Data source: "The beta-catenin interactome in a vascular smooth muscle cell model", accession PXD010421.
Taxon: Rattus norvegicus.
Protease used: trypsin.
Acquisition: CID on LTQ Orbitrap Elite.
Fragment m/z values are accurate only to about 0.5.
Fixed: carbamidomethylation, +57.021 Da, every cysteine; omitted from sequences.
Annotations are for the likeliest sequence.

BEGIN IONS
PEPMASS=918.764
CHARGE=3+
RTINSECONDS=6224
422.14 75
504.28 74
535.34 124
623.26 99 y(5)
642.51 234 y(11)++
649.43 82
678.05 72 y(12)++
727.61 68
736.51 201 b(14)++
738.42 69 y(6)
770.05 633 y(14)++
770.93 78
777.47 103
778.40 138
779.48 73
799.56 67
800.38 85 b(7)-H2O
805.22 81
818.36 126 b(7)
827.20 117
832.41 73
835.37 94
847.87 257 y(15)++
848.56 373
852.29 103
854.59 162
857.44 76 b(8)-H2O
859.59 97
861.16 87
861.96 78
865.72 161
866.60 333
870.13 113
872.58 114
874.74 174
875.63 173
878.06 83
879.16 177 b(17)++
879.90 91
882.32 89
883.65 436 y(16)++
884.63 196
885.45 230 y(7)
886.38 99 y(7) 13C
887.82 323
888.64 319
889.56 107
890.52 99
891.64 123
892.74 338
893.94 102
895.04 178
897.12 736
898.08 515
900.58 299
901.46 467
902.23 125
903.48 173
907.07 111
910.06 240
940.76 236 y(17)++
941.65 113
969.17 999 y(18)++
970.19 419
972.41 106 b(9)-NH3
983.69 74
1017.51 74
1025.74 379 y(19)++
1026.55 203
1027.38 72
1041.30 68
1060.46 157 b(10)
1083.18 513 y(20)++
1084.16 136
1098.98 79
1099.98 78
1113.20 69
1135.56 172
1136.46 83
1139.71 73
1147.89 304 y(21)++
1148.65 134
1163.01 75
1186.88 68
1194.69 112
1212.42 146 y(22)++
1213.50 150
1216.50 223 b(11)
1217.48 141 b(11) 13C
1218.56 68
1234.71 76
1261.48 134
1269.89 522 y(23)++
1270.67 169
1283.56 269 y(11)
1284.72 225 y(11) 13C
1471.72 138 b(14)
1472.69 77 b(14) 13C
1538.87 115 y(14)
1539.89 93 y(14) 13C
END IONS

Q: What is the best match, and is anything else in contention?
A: SEDEEDLGNARPSAPSTLFDFLESK
Chance of being right: 0.99

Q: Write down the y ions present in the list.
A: y5, y6, y7, y11, y12, y14, y15, y16, y17, y18, y19, y20, y21, y22 and y23.

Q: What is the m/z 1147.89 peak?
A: The ion at m/z 1147.89 is y(21)++, corresponding to the last 21 residues (EDLGNARPSAPSTLFDFLESK), charge 2+.

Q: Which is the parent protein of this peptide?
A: Tudor domain-containing protein 3 (Tdrd3, Q66HC1), residues 256 to 280; it is shared, with other genes numbering 1.

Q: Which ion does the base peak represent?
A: Peak at m/z 969.17, assigned y(18)++: the last 18 residues (GNARPSAPSTLFDFLESK), charge 2+.